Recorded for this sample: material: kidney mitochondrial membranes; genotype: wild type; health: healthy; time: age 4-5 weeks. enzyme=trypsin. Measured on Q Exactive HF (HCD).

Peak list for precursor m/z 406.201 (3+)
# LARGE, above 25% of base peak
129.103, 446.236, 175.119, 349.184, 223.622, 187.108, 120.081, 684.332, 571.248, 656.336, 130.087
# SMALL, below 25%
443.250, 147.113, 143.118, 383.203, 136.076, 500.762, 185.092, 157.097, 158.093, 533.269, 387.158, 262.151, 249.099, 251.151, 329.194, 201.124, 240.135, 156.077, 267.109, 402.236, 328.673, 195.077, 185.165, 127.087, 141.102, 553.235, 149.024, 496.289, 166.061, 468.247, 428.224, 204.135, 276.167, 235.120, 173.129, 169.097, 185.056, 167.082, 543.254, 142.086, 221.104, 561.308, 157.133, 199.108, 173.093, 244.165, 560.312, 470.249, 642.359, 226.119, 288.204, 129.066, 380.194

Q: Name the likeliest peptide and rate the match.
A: DDRPSLSPSSR, probability 0.99

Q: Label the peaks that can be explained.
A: {"158.093": "y1-NH3", "175.119": "y1", "223.622": "y4++", "262.151": "y2", "349.184": "y3", "428.224": "y4-H2O", "446.236": "y4", "533.269": "y5", "543.254": "a5", "553.235": "b5-H2O", "571.248": "b5", "656.336": "a6", "684.332": "b6"}

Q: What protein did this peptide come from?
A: Leucine-rich PPR motif-containing protein, mitochondrial (Lrpprc, Q6PB66), residues 1017 to 1027.